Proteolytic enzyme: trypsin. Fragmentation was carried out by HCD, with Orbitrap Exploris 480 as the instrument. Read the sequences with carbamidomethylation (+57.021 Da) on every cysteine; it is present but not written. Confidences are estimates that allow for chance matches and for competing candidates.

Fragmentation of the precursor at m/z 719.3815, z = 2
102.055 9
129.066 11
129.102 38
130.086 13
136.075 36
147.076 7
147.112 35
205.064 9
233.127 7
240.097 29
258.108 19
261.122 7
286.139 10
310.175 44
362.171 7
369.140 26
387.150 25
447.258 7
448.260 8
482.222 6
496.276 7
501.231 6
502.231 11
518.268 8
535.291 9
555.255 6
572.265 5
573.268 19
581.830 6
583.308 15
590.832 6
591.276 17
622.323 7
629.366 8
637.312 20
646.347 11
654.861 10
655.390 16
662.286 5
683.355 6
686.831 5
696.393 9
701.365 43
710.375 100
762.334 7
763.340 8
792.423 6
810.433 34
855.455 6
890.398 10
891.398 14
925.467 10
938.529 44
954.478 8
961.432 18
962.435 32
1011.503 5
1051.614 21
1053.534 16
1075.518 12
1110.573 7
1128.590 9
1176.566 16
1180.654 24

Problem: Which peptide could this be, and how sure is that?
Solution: EQEIKNISSVYK 99%

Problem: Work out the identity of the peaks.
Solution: 102.055 = a1, 129.102 = y1-H2O, 130.086 = y1-NH3, 136.075 = imm Y, 147.112 = y1, 240.097 = b2-H2O, 258.108 = b2, 310.175 = y2, 369.140 = b3-H2O, 387.150 = b3, 482.222 = b4-H2O, 496.276 = y4, 581.830 = y10-H2O++, 583.308 = y5, 590.832 = y10++, 646.347 = y11-NH3++, 654.861 = y11++, 696.393 = y6, 710.375 = prec-H2O++, 792.423 = y7-H2O, 810.433 = y7, 855.455 = b7, 925.467 = b8-NH3, 938.529 = y8, 1011.503 = b9-H2O, 1051.614 = y9, 1110.573 = b10-H2O, 1128.590 = b10, 1180.654 = y10